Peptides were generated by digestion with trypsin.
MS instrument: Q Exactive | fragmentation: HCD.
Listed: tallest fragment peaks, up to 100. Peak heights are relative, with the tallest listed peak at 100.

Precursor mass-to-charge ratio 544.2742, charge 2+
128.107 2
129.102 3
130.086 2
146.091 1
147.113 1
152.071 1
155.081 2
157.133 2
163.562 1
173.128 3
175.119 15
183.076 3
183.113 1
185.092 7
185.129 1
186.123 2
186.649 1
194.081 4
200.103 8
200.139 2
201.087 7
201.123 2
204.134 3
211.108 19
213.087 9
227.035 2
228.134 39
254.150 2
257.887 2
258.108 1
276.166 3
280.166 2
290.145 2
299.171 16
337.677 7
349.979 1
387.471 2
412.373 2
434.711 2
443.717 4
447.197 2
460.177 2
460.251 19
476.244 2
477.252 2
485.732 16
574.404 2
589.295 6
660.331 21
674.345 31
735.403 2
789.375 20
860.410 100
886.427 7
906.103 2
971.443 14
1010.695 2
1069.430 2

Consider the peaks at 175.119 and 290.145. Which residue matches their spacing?
A difference of 115.026 is observed; it matches aspartate (D), residue mass 115.027.

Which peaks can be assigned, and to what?
175.119 is y1, 290.145 is y2, 460.251 is y4, 589.295 is y5, 660.331 is y6, 789.375 is y7, 860.410 is y8, 228.134 is b2, 299.171 is b3, 971.443 is y9-NH3, 485.732 is y9-H2O(2+), 211.108 is b2-NH3, 200.139 is a2, 183.076 is internal AE-H2O, 200.103 is internal QA, 201.087 is internal AE, 258.108 is internal AEG

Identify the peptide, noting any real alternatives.
VQAEAEGLDR
Confidence in the match: 99%
Other candidates: n/a

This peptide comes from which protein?
3-isopropylmalate dehydratase large subunit (leuC, A0A2K8U8L5), residues 386 to 395.

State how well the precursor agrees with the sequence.
Error +3.0 ppm vs. calculated m/z 544.2726.

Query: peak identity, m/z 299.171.
That's b3 at m/z 299.171, in other words the first 3 residues (VQA), charge 1+.